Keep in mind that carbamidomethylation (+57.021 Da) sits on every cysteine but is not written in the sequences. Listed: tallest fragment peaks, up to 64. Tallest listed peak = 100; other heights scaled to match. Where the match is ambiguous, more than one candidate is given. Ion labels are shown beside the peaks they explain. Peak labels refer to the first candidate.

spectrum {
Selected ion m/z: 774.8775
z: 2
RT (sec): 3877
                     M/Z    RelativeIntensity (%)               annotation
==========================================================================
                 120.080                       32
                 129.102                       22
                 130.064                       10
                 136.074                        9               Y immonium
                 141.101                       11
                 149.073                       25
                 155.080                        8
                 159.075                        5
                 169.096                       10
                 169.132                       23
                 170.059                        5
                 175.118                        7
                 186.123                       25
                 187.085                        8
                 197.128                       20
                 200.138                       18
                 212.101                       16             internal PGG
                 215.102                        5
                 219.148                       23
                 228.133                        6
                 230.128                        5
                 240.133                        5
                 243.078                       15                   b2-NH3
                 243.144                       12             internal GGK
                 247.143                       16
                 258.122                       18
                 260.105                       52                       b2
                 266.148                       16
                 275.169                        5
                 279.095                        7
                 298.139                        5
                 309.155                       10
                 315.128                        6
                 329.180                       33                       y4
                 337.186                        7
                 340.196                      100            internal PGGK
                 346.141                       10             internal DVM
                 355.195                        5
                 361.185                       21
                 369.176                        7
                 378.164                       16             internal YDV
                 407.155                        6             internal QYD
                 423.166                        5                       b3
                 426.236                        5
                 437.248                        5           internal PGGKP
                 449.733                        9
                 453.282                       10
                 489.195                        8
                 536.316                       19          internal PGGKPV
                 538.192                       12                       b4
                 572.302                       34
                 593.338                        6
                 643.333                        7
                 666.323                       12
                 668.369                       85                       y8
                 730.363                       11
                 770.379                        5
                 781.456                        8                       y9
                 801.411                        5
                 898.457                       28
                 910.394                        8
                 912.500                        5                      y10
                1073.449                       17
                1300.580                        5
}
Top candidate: MQYDVMIPGGKPVGG [secure, 99%]
Modifications: none
Molecular formula: C68H109N17O20S2
Calculated monoisotopic mass: 1547.7476 Da
Error: -4.6 ppm
Bonds covered: 7 of 14
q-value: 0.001
Organism: Nitrospira moscoviensis
Specificity: one end was not made by the enzyme

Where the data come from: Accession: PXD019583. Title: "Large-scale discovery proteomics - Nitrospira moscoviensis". The sample originates from Nitrospira moscoviensis. Sample details: run type: fraction series; strain: M-1; genome: NZ_CP011801.1; material: cells; medium: NOB mineral salts medium with nitrite; setting: membrane bioreactor, steady state; extract: soluble protein fraction, high pH reversed-phase fractionated; fraction: high pH fraction 5. The proteins underwent trypsin digestion. Spectra from Q Exactive.